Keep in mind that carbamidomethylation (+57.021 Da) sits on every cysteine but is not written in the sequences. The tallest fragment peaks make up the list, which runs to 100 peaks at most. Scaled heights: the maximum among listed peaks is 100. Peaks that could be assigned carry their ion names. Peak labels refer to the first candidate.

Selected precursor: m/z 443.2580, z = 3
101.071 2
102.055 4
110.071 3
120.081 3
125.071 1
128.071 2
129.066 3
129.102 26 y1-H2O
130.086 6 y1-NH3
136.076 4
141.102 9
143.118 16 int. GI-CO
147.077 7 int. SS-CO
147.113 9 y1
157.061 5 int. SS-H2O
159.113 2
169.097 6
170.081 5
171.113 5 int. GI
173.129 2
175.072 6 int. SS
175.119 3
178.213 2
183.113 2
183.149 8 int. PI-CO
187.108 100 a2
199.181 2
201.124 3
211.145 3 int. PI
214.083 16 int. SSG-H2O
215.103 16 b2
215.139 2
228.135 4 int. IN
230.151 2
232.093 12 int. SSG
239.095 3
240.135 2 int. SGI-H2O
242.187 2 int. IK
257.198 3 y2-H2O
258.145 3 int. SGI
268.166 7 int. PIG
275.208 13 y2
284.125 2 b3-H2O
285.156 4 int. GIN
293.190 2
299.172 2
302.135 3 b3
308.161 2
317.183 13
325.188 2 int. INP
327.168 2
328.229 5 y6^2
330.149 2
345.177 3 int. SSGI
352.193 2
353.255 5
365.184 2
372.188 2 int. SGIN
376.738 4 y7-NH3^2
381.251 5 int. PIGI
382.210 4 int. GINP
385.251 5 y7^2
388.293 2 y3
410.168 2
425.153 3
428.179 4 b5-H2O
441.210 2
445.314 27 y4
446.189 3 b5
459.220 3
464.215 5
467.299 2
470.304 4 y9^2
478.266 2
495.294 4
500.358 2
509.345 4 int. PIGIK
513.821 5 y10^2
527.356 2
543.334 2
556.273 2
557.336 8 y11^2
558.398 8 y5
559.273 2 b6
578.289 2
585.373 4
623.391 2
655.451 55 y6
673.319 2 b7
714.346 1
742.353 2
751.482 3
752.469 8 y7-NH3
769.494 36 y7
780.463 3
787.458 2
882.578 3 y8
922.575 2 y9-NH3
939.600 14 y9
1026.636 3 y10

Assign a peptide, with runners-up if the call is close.
N[+0.9840]VSSGINPIGIKK - 99%

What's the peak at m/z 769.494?
Identity of m/z 769.494: y7 - the last 7 residues (NPIGIKK), charge 1+.

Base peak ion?
You are looking at a2 at m/z 187.108, which corresponds to the first 2 residues (NV), charge 1+, minus CO.

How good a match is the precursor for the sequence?
Computed m/z 443.2575, giving +1.1 ppm error.

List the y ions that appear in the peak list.
y1, y2, y3, y4, y5, y6, y7, y8, y9, y10 and y11.